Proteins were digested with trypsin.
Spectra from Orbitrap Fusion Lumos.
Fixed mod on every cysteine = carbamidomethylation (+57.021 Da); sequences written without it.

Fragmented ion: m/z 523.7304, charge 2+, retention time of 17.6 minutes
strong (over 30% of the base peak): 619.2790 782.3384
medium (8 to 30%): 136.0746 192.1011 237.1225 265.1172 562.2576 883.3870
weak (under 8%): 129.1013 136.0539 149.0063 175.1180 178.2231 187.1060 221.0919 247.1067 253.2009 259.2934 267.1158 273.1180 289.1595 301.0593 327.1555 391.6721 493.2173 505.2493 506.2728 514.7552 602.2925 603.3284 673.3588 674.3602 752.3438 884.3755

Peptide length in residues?
Length: 10 residues.

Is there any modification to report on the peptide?
No, nothing to report.

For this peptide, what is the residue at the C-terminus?
The residue is arginine (R).

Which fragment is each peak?
136.07: imm Y, 175.12: y1, 221.09: int(YG), 237.12: a2, 247.11: b2-H2O, 265.12: b2, 273.12: y6-NH3^2+, 289.16: y3, 391.67: y8^2+, 562.26: y6, 619.28: y7, 782.34: y8, 883.39: y9

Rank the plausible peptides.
{"YTYGGSEGGR": "99%"}

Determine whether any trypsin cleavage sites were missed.
Count: 0.